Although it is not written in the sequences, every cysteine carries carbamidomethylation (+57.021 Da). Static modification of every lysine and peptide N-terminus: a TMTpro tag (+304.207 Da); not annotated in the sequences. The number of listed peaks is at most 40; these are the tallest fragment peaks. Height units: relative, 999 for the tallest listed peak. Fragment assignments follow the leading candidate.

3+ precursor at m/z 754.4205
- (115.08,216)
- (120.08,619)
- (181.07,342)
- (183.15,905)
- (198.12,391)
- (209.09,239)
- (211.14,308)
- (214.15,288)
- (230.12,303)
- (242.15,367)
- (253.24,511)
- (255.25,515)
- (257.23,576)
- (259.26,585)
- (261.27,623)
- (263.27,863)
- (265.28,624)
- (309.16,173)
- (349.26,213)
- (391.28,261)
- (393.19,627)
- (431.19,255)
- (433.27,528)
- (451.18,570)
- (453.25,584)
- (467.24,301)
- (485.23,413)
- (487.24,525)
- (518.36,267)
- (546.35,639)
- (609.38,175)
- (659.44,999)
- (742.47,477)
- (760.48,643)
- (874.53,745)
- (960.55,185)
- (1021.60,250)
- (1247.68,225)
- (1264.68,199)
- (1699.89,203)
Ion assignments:
* 120.08 = F immonium
* 242.15 = y2-H2O
* 433.27 = b2
* 453.25 = int PINQ
* 518.36 = a3
* 546.35 = b3
* 659.44 = b4
* 742.47 = b5-H2O
* 760.48 = b5
* 874.53 = b6
* 1021.60 = b7
* 1247.68 = b9-NH3
* 1264.68 = b9
* 1699.89 = b13-NH3
Likeliest peptide: AGLITNFNEPINQIATQI, probability 0.90
PTMs: only the fixed ones
Monoisotopic mass: 2260.2388 Da
Bond coverage: 7 of 17
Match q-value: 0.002
Neutral mass: 2260.240 Da
Residues the ladder does not order: A1-G2, N8-E9, P10-I18

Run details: Source organism: Cricetulus griseus. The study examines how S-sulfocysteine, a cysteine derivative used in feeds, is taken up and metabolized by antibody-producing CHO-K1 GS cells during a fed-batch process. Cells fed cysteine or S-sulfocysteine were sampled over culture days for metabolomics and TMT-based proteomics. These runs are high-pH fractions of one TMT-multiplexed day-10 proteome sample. Sample conditions: run type: fraction series; strain: CHO-K1 GS; material: cells; extract: tryptic peptides, high pH reversed-phase fraction; fraction: fraction 3. Cleavage enzyme: trypsin. Note that the instrument was timsTOF Pro.